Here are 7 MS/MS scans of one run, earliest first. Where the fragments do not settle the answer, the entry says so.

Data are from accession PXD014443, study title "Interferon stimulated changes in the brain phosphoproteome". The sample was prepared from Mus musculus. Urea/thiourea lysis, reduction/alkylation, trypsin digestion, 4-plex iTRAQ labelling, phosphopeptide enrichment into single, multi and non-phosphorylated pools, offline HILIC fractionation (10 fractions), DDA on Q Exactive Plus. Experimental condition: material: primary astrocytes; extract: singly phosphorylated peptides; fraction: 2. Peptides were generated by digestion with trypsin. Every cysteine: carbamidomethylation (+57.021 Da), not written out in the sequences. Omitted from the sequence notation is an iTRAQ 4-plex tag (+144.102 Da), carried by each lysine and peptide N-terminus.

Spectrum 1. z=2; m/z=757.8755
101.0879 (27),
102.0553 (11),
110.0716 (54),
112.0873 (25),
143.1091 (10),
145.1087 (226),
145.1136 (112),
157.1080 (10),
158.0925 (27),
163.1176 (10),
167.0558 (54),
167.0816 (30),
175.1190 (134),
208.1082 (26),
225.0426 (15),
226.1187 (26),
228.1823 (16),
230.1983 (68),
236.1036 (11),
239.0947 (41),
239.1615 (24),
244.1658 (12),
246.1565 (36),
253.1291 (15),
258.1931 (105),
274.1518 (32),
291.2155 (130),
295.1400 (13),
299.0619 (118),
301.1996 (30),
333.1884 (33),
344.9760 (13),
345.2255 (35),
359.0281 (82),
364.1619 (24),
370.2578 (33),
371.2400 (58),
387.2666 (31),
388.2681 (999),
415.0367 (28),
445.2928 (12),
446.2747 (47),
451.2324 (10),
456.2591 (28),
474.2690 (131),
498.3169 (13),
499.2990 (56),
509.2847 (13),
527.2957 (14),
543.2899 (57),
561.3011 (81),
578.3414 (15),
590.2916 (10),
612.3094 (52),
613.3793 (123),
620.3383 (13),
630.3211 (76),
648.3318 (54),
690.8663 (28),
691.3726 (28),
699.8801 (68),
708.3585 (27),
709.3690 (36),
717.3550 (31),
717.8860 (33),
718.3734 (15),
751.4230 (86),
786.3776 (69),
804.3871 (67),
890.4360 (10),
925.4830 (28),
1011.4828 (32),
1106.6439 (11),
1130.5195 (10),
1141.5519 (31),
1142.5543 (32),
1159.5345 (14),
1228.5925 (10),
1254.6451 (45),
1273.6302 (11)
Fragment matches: {"E immonium": 102.0553, "intact tag": 145.1087, "int PQ": 226.1187, "a1": 230.1983, "b1": 258.1931, "y1": 291.2155, "b2": 345.2255, "y2-H2O": 370.2578, "y2-NH3": 371.2400, "y2": 388.2681, "a3": 446.2747, "b3-H2O": 456.2591, "b3": 474.2690, "y3-H2O": 498.3169, "y3-NH3": 499.2990, "b4-H2O": 543.2899, "b4": 561.3011, "y4": 613.3793, "a5": 620.3383, "b5-H2O": 630.3211, "b5": 648.3318, "b6-H2O": 717.3550, "b7-H3PO4": 804.3871}
Proposed peptide: LSESSSS(ph)PQPK
Conf.: 75%
Runners-up: LSESSS(ph)SPQPK 20%
Species: Mus musculus

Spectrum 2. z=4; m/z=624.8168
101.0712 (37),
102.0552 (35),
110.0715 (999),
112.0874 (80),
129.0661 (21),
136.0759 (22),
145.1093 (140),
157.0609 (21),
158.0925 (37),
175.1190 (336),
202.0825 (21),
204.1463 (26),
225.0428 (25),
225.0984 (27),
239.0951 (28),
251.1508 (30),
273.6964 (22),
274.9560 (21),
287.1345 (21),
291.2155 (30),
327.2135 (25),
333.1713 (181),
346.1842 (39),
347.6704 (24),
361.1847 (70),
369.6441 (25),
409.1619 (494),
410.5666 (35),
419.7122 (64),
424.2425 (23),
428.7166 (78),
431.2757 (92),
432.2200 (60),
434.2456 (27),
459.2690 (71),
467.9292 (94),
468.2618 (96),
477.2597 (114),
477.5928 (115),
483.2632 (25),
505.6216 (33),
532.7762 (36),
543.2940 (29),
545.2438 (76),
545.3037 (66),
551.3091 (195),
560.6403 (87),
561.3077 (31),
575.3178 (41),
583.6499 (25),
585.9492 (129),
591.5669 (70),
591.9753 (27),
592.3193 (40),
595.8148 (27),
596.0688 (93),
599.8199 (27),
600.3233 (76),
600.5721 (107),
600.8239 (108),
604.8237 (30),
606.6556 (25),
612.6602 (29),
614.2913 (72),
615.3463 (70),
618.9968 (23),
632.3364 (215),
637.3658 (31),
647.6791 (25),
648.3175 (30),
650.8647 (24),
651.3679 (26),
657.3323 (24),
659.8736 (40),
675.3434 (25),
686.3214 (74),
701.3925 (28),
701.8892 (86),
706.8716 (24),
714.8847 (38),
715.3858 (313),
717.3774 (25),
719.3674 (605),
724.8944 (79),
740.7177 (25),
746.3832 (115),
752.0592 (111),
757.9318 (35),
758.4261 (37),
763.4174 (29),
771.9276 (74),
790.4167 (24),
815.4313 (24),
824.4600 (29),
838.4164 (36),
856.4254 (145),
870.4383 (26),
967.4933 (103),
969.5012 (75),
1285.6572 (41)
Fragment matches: {"Q immonium": 101.0712, "E immonium": 102.0552, "H immonium": 110.0715, "R-NH3 immonium": 112.0874, "intact tag": 145.1093, "y1-NH3": 158.0925, "y1": 175.1190, "a1": 204.1463, "int HS": 225.0984, "int LH": 251.1508, "y2-NH3": 287.1345, "b2": 346.1842, "y7-H2O++": 419.7122, "y7++": 428.7166, "a3": 431.2757, "y3": 432.2200, "b3": 459.2690, "y4": 545.3037, "parent-H3PO4++++": 600.3233, "parent-H3PO4++++ 13C": 600.5721, "parent-H3PO4++++ 13C2": 600.8239, "b9-H3PO4++": 615.3463, "y5": 632.3364, "b10-H3PO4++": 650.8647, "b10-H3PO4++ 13C": 651.3679, "b5-H2O": 657.3323, "b5": 675.3434, "b11-H3PO4++": 715.3858, "y6": 719.3674, "b12-H3PO4++": 771.9276, "y7-H2O": 838.4164, "y7": 856.4254}
Proposed peptide: SNLSEGRKS(ph)AELHSSLQER
Conf.: 85%
Runners-up: SNLS(ph)EGRKSAELHSSLQER 15%
Elemental formula: C94[13C]6H171N32[15N]2O38P | Precursor mass error: +0.3 ppm | Species: Mus musculus

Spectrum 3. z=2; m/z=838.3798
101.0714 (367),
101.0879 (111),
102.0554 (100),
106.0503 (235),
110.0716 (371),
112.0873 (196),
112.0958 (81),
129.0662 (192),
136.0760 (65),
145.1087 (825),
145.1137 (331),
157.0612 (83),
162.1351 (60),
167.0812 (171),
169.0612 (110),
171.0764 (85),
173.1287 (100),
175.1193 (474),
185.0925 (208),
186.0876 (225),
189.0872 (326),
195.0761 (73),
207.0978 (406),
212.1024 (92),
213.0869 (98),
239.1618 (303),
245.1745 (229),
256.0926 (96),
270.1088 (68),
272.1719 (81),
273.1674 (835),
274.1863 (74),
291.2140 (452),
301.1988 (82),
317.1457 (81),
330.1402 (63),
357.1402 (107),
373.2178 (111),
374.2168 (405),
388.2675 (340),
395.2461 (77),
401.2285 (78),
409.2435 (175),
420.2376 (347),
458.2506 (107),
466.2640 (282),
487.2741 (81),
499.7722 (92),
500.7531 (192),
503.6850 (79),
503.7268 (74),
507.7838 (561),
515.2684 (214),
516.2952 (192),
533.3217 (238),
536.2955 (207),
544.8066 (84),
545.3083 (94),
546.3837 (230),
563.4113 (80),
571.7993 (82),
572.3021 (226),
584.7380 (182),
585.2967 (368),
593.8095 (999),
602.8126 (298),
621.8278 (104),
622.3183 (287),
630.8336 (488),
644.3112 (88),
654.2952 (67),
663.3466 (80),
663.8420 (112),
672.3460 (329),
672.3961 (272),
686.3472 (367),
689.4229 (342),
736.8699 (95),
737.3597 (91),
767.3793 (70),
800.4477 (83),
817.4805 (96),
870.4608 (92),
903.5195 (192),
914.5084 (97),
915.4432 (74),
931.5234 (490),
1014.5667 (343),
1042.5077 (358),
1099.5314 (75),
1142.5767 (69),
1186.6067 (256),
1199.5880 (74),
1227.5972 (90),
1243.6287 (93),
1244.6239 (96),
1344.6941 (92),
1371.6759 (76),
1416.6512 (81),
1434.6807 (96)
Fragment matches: {"Q immonium": 101.0714, "y1": 106.0503, "R-NH3 immonium": 112.0873, "intact tag": 145.1087, "y2-H2O": 189.0872, "y2": 207.0978, "a1": 245.1745, "b1": 273.1674, "y3-H2O": 317.1457, "b2": 420.2376, "b6++": 466.2640, "b7-H3PO4++": 507.7838, "b3-NH3": 516.2952, "b3": 533.3217, "b8-H3PO4++": 536.2955, "b9-H3PO4++": 593.8095, "b10-H3PO4++": 622.3183, "b4-NH3": 672.3961, "b11-H3PO4++": 686.3472, "b4": 689.4229, "b12-H3PO4++": 736.8699, "b5-NH3": 800.4477, "b5": 817.4805, "b6": 931.5234, "b7-H3PO4": 1014.5667, "b9-H3PO4": 1186.6067, "b10-H3PO4": 1243.6287, "b10-H3PO4 13C": 1244.6239}
Proposed peptide: QFLRQNT(ph)GDGQTS
Conf.: 99%
Elemental formula: C63[13C]3H107N21[15N]O27P | Precursor mass error: -2.0 ppm | Species: Mus musculus

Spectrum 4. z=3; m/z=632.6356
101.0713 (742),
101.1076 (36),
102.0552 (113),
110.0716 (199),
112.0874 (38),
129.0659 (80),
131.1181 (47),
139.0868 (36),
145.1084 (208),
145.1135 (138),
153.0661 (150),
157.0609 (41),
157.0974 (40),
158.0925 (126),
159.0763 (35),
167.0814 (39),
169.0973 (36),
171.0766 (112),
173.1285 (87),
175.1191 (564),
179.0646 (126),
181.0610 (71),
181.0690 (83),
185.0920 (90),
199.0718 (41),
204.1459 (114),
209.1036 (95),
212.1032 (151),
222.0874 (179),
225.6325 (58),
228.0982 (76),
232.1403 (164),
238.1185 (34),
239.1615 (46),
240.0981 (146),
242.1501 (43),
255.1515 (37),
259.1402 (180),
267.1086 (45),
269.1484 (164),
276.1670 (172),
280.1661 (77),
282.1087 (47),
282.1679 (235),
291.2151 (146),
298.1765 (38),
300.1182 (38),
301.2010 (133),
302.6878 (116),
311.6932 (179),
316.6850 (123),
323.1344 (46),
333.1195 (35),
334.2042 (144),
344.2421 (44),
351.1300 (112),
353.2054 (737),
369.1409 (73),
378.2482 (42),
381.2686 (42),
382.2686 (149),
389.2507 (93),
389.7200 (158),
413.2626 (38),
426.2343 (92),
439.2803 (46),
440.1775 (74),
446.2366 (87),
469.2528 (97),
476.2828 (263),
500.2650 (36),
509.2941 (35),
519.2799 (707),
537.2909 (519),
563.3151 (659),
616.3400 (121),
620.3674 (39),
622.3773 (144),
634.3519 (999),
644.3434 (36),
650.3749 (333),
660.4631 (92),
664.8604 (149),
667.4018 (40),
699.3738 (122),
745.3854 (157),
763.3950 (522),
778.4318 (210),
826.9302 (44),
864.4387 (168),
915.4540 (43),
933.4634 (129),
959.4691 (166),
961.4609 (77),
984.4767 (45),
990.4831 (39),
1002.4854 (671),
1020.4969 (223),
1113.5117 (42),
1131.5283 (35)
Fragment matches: {"Q immonium": 101.0713, "E immonium": 102.0552, "H immonium": 110.0716, "R-NH3 immonium": 112.0874, "intact tag": 145.1084, "int PS-CO": 157.0974, "y1-NH3": 158.0925, "int AS": 159.0763, "int PS-H2O": 167.0814, "int AP": 169.0973, "y1": 175.1191, "int PS": 185.0920, "b3++": 225.6325, "int LQ": 242.1501, "y2-NH3": 259.1402, "b4++": 269.1484, "y2": 276.1670, "int PSL-H2O": 280.1661, "b1": 282.1679, "int PSL": 298.1765, "b5-H2O++": 316.6850, "b2": 353.2054, "y3": 389.2507, "b6++": 389.7200, "int PSLQ": 426.2343, "y4": 476.2828, "a4": 509.2941, "b4-H2O": 519.2799, "b4": 537.2909, "y5": 563.3151, "y6-H2O": 616.3400, "a5": 622.3773, "y6": 634.3519, "b5": 650.3749, "y7-H2O": 745.3854, "y7": 763.3950, "b6": 778.4318, "y8": 864.4387, "y9-H3PO4": 933.4634, "y10-H3PO4": 1020.4969}
Proposed peptide: HAPSLQSS(ph)TEASSITR
Conf.: 85%
Runners-up: HAPSLQS(ph)STEASSITR 10%
Elemental formula: C72[13C]3H127N23[15N]O31P | Precursor mass error: -3.1 ppm | Species: Mus musculus

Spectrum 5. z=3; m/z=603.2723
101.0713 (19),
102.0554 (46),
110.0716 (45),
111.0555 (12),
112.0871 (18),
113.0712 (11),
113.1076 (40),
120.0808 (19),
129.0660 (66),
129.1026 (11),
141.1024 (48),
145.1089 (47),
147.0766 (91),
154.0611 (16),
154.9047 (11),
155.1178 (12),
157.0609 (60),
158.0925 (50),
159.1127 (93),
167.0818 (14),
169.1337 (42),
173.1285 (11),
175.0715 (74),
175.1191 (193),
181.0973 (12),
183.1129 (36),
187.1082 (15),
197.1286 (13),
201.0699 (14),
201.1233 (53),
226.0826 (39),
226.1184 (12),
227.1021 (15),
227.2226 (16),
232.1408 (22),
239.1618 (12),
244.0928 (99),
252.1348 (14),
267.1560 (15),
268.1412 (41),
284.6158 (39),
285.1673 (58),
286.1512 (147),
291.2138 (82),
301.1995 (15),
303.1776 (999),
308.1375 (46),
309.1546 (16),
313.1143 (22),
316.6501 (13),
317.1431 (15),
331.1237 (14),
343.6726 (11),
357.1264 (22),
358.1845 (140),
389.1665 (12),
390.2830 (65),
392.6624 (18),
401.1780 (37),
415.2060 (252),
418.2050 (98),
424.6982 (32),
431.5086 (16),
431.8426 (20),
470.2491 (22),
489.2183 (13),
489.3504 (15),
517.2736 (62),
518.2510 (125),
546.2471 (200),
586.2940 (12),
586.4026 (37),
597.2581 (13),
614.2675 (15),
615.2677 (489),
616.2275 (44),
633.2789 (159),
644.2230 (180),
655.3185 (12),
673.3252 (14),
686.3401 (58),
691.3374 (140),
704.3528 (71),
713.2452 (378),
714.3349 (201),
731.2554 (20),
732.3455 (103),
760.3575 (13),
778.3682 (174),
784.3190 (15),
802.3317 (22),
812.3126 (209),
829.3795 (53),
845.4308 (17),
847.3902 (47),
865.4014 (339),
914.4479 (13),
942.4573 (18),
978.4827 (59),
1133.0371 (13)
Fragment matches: {"Q immonium": 101.0713, "R-NH3 immonium": 112.0871, "intact tag": 145.1089, "int SS-CO": 147.0766, "int SS-H2O": 157.0609, "y1-NH3": 158.0925, "int SV-CO": 159.1127, "int IS-CO": 173.1285, "int SS": 175.0715, "y1": 175.1191, "int IS-H2O": 183.1129, "int SV": 187.1082, "int IS": 201.1233, "b1": 232.1408, "int DQ": 244.0928, "y2-H2O": 285.1673, "y2-NH3": 286.1512, "y2": 303.1776, "b3-H3PO4": 358.1845, "int SSVD": 389.1665, "y3-NH3": 401.1780, "b4-H3PO4": 415.2060, "y3": 418.2050, "y4": 517.2736, "b5-H3PO4": 546.2471, "y5-H2O": 586.2940, "a5": 616.2275, "b6-H3PO4": 633.2789, "b5": 644.2230, "y6-H2O": 673.3252, "y6": 691.3374, "b6-H2O": 713.2452, "b6": 731.2554, "b7-H3PO4": 732.3455, "y7-H2O": 760.3575, "y7": 778.3682, "b7-H2O": 812.3126, "b8-H3PO4": 845.4308, "y8-H2O": 847.3902, "y8": 865.4014, "y9": 978.4827}
Proposed peptide: SGS(ph)GMSVISSSSVDQR
Conf.: 98%
Elemental formula: C65[13C]3H119N21[15N]O31PS | Precursor mass error: +0.5 ppm | Species: Mus musculus

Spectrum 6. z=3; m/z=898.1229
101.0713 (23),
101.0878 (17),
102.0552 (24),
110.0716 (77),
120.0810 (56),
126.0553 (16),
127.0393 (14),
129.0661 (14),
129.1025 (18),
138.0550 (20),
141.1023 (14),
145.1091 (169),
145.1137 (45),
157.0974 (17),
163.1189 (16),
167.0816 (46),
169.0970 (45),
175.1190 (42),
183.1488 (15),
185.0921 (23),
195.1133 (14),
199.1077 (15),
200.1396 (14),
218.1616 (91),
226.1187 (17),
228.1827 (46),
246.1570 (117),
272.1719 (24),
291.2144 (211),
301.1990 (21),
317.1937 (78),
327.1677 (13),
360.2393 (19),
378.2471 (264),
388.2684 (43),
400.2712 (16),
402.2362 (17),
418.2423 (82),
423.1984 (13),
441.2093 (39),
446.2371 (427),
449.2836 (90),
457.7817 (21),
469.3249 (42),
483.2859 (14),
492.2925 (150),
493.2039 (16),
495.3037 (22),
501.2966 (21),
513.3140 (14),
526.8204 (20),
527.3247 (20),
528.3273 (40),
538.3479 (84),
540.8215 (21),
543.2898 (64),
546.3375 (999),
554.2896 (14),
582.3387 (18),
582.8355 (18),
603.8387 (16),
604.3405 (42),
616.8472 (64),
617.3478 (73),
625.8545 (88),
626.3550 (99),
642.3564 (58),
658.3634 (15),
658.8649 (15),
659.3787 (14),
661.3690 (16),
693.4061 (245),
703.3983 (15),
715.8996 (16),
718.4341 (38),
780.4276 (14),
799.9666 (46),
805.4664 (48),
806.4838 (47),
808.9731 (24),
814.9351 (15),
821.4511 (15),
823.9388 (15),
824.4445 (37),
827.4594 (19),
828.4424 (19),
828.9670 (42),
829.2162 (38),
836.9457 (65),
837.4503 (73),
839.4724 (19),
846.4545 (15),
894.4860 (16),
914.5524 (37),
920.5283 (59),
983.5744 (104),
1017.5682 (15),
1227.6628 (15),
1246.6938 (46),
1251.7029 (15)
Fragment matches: {"Q immonium": 101.0713, "E immonium": 102.0552, "F immonium": 120.0810, "int PA-CO": 141.1023, "intact tag": 145.1091, "int PA": 169.0970, "int PT": 199.1077, "a1": 218.1616, "b1": 246.1570, "y1": 291.2144, "b2": 317.1937, "int PTQ": 327.1677, "y2-H2O": 360.2393, "y2": 378.2471, "a3": 418.2423, "int PTQN": 441.2093, "b3": 446.2371, "y3": 449.2836, "b6++": 457.7817, "int PVK": 469.3249, "b7-H3PO4++": 492.2925, "y4-H2O": 528.3273, "b8-H3PO4++": 540.8215, "b4": 543.2898, "y4": 546.3375, "int PTQNL": 554.2896, "b5": 642.3564, "y11-H3PO4++": 658.3634, "y11-H3PO4++ 13C": 658.8649, "y5": 693.4061, "y6": 806.4838, "b6": 914.5524, "y7": 920.5283, "b7-H3PO4": 983.5744, "y10": 1246.6938}
Proposed peptide: TAEPVKS(ph)PTS(ph)PTQNLFPASK
Conf.: 80%
Runners-up: TAEPVKS(ph)PT(ph)SPTQNLFPASK 5%
Species: Mus musculus

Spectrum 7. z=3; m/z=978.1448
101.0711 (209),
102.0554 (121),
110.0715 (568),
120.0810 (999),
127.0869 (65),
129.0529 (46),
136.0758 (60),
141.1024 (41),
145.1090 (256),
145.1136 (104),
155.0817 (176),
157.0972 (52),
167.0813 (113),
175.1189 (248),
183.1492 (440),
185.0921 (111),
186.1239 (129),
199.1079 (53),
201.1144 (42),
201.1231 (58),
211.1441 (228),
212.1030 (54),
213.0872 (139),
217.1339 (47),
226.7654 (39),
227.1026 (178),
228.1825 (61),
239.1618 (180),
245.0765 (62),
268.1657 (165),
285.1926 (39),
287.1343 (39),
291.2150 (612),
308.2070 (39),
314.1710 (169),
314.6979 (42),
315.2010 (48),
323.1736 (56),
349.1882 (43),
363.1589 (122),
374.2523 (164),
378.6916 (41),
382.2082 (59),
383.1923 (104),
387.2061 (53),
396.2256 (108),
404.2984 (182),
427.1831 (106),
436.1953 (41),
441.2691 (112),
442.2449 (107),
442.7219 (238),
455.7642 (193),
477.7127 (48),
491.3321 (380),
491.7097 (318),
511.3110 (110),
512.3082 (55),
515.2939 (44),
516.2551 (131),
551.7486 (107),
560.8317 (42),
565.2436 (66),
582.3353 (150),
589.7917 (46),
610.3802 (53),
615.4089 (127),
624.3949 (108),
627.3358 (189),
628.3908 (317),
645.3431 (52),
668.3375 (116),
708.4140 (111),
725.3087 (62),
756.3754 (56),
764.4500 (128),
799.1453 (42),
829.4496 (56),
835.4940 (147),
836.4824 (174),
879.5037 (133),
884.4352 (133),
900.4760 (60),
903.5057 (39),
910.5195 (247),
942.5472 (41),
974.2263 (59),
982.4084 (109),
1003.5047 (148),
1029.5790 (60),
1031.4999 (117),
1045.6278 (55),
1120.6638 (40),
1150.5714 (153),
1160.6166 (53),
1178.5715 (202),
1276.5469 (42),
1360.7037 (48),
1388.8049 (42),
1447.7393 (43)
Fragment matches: {"Q immonium": 101.0711, "E immonium": 102.0554, "H immonium": 110.0715, "F immonium": 120.0810, "intact tag": 145.1090, "int PL-CO": 183.1492, "int SL": 201.1231, "int PL": 211.1441, "int DE": 245.0765, "int PLG": 268.1657, "int GQT": 287.1343, "y1": 291.2150, "b5-H3PO4++": 314.1710, "y4++": 314.6979, "b5++": 363.1589, "b6-H3PO4++": 378.6916, "int PLGQ": 396.2256, "y2": 404.2984, "b3-H3PO4": 441.2691, "b7-H3PO4++": 442.7219, "y3": 491.3321, "b7++": 491.7097, "b4-H3PO4": 512.3082, "y8++": 515.2939, "b8-H3PO4++": 516.2551, "b8++": 565.2436, "b9-H3PO4++": 589.7917, "y4-H2O": 610.3802, "b5-H3PO4": 627.3358, "y4": 628.3908, "b5": 725.3087, "b6-H3PO4": 756.3754, "b7-H3PO4": 884.4352, "y7": 942.5472, "b7": 982.4084, "y8": 1029.5790, "b8-H3PO4": 1031.4999, "y9": 1160.6166, "b9-H3PO4": 1178.5715, "b9": 1276.5469}
Proposed peptide: RAS(ph)ADEQFFPLGQTMSNSLHSIK
Conf.: 99%
Elemental formula: C119[13C]6H199N34[15N]2O41PS | Precursor mass error: -2.3 ppm | Species: Mus musculus